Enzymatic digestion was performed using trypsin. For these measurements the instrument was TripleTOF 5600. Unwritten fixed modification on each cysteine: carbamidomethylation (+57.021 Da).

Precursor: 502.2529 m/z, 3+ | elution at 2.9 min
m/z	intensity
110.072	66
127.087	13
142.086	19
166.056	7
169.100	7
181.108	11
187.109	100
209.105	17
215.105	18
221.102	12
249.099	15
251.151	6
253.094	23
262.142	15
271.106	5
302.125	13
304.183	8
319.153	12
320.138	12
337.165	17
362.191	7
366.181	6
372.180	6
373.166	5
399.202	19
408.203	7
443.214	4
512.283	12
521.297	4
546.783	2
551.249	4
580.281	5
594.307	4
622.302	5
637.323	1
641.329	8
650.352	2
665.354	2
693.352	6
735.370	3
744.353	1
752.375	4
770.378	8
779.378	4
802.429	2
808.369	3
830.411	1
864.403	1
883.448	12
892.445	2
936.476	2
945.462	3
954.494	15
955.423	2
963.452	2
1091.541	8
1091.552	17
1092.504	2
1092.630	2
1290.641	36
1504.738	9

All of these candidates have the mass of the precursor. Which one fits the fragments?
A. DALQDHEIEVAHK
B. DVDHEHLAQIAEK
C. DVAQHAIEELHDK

Answer: C
b and y ions matched to peaks: 0 for A, 2 for B and 13 for C.

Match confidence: 0.99
Peak assignments: [(262.142, "y2"), (399.202, "y3"), (512.283, "y4"), (641.329, "y5"), (770.378, "y6"), (883.448, "y7"), (954.494, "y8"), (1091.552, "y9"), (1290.641, "y11"), (215.105, "b2"), (551.249, "b5"), (622.302, "b6"), (735.370, "b7"), (936.476, "y8-H2O"), (637.323, "y11-NH3++"), (187.109, "a2"), (1504.738, "parent"), (181.108, "internal HA-CO"), (209.105, "internal HA"), (251.151, "internal LH"), (253.094, "internal HD"), (337.165, "internal AQH"), (366.181, "internal LHD"), (372.180, "internal IEE"), (408.203, "internal AQHA"), (443.214, "internal AIEE"), (110.072, "immonium H")]